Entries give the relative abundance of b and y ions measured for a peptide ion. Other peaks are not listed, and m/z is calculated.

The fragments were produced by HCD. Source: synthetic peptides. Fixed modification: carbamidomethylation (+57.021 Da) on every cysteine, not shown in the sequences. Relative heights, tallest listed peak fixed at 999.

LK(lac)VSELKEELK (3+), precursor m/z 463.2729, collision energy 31
147.113(999) [y1]
260.197(371) [y2]
314.207(519) [b2]
323.692(91) [y5 2+]
380.234(252) [y6 2+]
413.276(104) [b3]
444.755(27) [y7 2+]
488.271(463) [y8 2+]
518.282(464) [y4]
537.806(561) [y9 2+]
621.353(30) [b10 2+]
629.350(145) [b5]
637.864(501) [y10 2+]
646.377(212) [y5]
742.435(30) [b6]
759.461(175) [y6]
888.504(106) [y7]
975.536(224) [y8]
1074.604(20) [y9]
1128.615(38) [b9]

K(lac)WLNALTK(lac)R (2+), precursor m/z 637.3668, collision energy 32
175.119(389) [y1]
343.187(86) [b5 2+]
375.235(80) [y2]
387.203(444) [b2]
444.269(43) [y7 2+]
476.283(138) [y3]
500.287(191) [b3]
537.309(30) [y8 2+]
589.367(169) [y4]
614.330(13) [b4]
660.404(206) [y5]
685.367(97) [b5]
774.447(683) [y6]
798.451(4) [b6]
887.531(999) [y7]
1073.610(241) [y8]

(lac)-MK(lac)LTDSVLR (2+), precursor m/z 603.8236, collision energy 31
175.119(172) [y1]
204.069(128) [b1]
288.203(88) [y2]
387.271(37) [y3]
402.235(3) [y7 2+]
404.185(480) [b2]
460.226(4) [b7 2+]
474.303(256) [y4]
502.293(60) [y8 2+]
517.269(43) [b3]
589.330(204) [y5]
618.317(20) [b4]
690.378(882) [y6]
733.344(7) [b5]
803.462(999) [y7]
1003.578(146) [y8]
1032.528(6) [b8]

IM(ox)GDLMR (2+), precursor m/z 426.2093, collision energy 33
175.119(382) [y1]
261.127(42) [b2]
306.159(93) [y2]
369.667(20) [y6 2+]
419.243(531) [y3]
433.175(24) [b4]
534.270(96) [y4]
591.292(999) [y5]
738.327(375) [y6]

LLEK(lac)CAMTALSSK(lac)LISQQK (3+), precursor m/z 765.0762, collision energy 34
147.113(177) [y1]
227.175(168) [b2]
275.171(188) [y2]
356.218(30) [b3]
403.230(112) [y3]
458.777(29) [y7 2+]
490.262(999) [y4]
502.293(26) [y8 2+]
556.334(99) [b4]
603.346(564) [y5]
716.430(440) [y6]
916.546(163) [y7]
1003.578(256) [y8]
1090.610(415) [y9]
1203.694(61) [y10]
1274.731(34) [y11]
1375.779(35) [y12]